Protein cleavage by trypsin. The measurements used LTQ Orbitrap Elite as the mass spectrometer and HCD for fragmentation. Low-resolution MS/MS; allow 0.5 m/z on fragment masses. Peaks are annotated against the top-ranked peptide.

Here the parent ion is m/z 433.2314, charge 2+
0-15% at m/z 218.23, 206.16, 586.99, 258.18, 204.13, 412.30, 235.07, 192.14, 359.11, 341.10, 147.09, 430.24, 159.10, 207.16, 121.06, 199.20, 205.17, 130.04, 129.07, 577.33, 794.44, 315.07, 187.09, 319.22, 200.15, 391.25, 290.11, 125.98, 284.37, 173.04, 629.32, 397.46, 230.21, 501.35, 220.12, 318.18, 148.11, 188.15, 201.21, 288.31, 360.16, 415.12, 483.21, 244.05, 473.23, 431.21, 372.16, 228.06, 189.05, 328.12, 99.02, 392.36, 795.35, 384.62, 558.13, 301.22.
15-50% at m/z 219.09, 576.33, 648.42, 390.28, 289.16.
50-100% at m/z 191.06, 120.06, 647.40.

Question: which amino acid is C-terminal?
It is lysine (K).

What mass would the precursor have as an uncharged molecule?
That works out to 864.448 Da: (m/z − 1.00728) × 2.

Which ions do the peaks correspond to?
y1 +K: 147.09
y2 +A: 218.23
y3 +A: 289.16
y4 +T: 390.28
y5 +W: 576.33
y6 +A: 647.40
y7 +F: 794.44
b2 +AF: 219.09
y1-H2O: 129.07
y1-NH3: 130.04
y4-H2O: 372.16
y6-H2O: 629.32
a2: 191.06
imm. F: 120.06
imm. W: 159.10
y4 13C: 391.25
y7 13C: 795.35

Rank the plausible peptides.
AFAWTAAK - 99%

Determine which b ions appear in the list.
b2.

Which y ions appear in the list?
y1, y2, y3, y4, y5, y6 and y7.

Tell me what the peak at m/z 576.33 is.
The m/z 576.33 peak is y5, meaning the last 5 residues (WTAAK), charge 1+.

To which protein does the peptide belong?
Uncharacterized protein (Ccel_0822, B8I8G7, Ruminiclostridium cellulolyticum), residues 178 to 185.